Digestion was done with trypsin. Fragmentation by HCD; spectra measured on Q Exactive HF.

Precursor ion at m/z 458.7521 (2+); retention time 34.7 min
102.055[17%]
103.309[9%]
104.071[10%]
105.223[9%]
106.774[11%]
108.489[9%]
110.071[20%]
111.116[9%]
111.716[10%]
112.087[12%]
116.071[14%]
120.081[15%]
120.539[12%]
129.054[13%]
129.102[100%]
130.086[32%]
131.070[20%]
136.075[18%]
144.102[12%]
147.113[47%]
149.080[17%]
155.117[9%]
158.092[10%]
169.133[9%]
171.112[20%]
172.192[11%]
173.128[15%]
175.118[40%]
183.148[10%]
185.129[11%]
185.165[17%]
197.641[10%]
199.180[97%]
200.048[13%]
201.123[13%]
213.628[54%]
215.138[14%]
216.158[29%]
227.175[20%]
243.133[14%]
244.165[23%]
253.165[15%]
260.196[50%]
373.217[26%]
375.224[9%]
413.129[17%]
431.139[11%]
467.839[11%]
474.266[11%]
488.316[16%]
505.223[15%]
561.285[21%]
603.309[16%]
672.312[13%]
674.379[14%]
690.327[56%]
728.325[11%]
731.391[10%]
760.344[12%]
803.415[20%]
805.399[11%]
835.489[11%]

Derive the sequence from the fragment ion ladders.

Precursor (2+) at m/z 458.7521: neutral mass 915.490 Da.

The y series is read from the C-terminus and starts from water plus a proton (19.018):
y1 147.113: +128.095 = K
y2 260.196: +113.083 = L/I
y3 375.224: +115.028 = D
y 561.285: +186.061 = a gap consistent with W, or A + D, or E + G
y 690.327: +129.042 = E
y 803.415: +113.088 = L/I
Intact peptide (MH+) less the final y ion: 113.08 = L/I

Putting the steps together: LLE[186.061]DLK. This is not a full sequence. Each L may be isoleucine.

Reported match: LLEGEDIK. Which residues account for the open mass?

Gap 186.061 -> GE (186.064)
Total: 915.491 Da calculated, 915.490 Da from the precursor.

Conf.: 99%
Peak annotations:
129.102 → y1-18
199.180 → a2
690.327 → y6
260.196 → y2
147.113 → y1
130.086 → y1-17
561.285 → y5
803.415 → y7
227.175 → b2
102.055 → Imm-E
672.312 → y6-18
431.139 → EGED internal
375.224 → y3